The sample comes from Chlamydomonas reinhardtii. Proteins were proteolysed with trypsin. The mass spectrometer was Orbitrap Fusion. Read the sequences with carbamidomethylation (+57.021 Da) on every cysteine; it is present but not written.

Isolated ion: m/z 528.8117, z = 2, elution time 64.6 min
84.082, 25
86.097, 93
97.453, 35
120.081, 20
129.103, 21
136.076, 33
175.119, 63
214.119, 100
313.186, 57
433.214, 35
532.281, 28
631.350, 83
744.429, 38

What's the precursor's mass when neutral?
Evaluating 2 × (m/z − 1.00728) gives 1055.609 Da.

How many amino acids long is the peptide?
11 residues long.

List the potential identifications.
VNVLVVGSGGR - very high

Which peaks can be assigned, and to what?
- 86.097: L/I immonium
- 175.119: y(1)
- 214.119: b(2)
- 313.186: b(3)
- 433.214: y(5)
- 532.281: y(6)
- 631.350: y(7)
- 744.429: y(8)

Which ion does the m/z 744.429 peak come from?
m/z 744.429 corresponds to y(8), i.e. the last 8 residues (LVVGSGGR), charge 1+.

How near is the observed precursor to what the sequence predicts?
The calculated m/z equals 528.8116; accordingly, the error equals +0.1 ppm.

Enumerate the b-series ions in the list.
b2 and b3.